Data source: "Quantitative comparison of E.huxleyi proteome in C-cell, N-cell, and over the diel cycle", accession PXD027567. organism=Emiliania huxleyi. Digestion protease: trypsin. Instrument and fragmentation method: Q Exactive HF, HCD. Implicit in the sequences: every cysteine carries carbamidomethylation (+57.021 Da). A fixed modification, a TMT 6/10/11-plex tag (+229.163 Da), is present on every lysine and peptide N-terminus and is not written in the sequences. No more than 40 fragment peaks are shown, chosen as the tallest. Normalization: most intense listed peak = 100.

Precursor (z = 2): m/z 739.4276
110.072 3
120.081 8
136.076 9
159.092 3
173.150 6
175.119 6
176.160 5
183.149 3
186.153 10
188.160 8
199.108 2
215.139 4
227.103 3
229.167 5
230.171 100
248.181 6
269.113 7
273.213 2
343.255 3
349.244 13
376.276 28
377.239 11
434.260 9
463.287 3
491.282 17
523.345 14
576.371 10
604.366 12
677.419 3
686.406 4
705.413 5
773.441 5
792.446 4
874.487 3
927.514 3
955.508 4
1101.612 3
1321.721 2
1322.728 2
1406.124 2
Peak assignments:
376.276,y1 +K
523.345,y2 +F
686.406,y3 +Y
773.441,y4 +S
874.487,y5 +T
1101.612,y8 +GGL
377.239,b1 +F
434.260,b2 +G
491.282,b3 +G
604.366,b4 +L
705.413,b5 +T
792.446,b6 +S
955.508,b7 +Y
349.244,a1
463.287,a3
576.371,a4
677.419,a5
927.514,a7
215.139,internal LT
120.081,immonium F
136.076,immonium Y
230.171,tag ion
Match: FGGLTSYFK
How sure: secure
Precursor error: +1.6 ppm
Measured neutral mass: 1476.841 Da